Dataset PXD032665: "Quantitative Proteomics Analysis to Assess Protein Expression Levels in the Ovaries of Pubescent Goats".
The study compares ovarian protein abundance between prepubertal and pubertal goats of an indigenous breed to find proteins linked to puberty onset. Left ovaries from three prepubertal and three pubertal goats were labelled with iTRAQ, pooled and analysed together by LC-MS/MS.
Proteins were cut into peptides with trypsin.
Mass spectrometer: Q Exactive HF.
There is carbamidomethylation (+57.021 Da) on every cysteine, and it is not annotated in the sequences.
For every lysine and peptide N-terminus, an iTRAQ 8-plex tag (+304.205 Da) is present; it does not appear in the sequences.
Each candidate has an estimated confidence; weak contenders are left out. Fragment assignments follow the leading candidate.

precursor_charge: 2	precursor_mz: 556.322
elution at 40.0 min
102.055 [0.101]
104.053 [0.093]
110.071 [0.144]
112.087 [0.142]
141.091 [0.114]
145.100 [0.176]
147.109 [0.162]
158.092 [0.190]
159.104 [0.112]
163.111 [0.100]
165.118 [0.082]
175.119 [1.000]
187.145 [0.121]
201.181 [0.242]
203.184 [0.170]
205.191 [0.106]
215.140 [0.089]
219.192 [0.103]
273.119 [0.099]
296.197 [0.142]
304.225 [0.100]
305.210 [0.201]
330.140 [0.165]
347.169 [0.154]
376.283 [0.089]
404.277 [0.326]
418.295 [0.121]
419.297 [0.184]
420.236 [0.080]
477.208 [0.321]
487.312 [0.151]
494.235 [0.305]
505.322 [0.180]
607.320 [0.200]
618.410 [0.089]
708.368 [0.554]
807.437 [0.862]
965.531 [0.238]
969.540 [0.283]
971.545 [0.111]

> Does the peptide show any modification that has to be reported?
Nope.

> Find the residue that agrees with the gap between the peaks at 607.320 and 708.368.
The peaks are 101.048 apart, matching threonine (T) with residue mass 101.048.

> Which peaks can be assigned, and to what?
[(175.119, "y1"), (347.169, "y3"), (494.235, "y4"), (607.320, "y5"), (708.368, "y6"), (404.277, "b1"), (505.322, "b2"), (618.410, "b3"), (158.092, "y1-NH3"), (273.119, "y2-NH3"), (330.140, "y3-NH3"), (477.208, "y4-NH3"), (487.312, "b2-H2O"), (376.283, "a1"), (187.145, "TI-CO internal"), (215.140, "TI internal"), (112.087, "imm. R-NH3")]

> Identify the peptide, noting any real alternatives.
1. VTIFGDR	firm

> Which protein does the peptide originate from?
Protein argonaute-3 (AGO3, A0A452E977), residues 76 to 82 (not unique: other genes encoding it, 8).

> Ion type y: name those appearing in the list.
y1, y3, y4, y5 and y6.